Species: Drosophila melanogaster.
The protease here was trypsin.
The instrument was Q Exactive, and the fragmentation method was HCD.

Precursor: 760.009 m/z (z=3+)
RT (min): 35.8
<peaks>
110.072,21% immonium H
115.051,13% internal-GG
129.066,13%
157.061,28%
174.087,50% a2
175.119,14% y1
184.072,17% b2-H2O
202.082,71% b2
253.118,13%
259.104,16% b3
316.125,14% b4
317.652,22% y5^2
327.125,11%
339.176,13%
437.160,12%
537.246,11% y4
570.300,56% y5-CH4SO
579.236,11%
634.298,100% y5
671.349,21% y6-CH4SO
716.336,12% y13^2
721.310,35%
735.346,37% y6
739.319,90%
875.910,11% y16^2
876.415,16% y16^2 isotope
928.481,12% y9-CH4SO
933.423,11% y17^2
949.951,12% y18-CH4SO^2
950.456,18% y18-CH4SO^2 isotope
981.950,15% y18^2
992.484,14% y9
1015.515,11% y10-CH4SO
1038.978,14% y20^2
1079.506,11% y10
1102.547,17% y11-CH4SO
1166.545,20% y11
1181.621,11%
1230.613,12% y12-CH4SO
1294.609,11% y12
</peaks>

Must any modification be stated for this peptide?
Yes, the following: deamidation on N6 and oxidation on M20.

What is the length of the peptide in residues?
Peptide length = 22 residues.

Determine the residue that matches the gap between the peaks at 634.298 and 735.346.
A gap of 101.048 fits threonine (T), residue mass 101.048.

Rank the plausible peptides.
NSGGPN[Deamidated]GVYHQSSGSLTPTM[Oxidation]NR, 95%

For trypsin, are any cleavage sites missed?
The peptide contains none.

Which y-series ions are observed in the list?
y1, y4, y5, y6, y9, y10, y11, y12, y13, y16, y17, y18 and y20.

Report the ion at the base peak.
You are looking at y5 at m/z 634.298, which corresponds to the last 5 residues (PTMNR), charge 1+.